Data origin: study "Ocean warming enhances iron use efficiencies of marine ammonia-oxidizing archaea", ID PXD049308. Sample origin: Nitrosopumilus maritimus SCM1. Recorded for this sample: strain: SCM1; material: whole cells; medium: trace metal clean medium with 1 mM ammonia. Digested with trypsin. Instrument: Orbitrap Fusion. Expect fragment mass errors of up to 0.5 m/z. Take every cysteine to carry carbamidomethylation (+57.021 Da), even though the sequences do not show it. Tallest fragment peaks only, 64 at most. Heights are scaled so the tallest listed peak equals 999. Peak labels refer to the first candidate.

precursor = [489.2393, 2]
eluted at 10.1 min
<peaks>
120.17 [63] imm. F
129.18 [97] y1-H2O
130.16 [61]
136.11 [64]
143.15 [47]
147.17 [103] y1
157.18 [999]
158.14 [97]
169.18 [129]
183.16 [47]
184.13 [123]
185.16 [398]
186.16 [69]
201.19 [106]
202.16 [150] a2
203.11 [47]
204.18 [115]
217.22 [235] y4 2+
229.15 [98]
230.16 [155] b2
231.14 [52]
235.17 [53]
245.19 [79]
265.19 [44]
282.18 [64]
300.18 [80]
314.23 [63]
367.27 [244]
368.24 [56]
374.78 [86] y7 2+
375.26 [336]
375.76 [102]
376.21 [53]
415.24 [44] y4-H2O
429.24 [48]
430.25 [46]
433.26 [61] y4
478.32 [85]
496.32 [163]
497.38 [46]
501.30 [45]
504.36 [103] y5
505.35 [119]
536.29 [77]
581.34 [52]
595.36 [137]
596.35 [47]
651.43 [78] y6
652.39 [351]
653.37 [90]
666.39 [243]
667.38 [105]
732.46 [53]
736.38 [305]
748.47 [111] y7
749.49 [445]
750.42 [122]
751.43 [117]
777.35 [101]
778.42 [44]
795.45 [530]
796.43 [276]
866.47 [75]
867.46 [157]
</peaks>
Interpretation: NDPFANATK
Reliability: 90%
Calculated mass: 976.4614 Da | Mass error: +2.7 ppm | Bonds covered: 5 of 8 | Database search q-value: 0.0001 | Source protein: Glutamate dehydrogenase (Nmar_1312, A9A2G9) | Position in protein: 4-12 | Order not shown by the fragments: N1-D2, N6-T8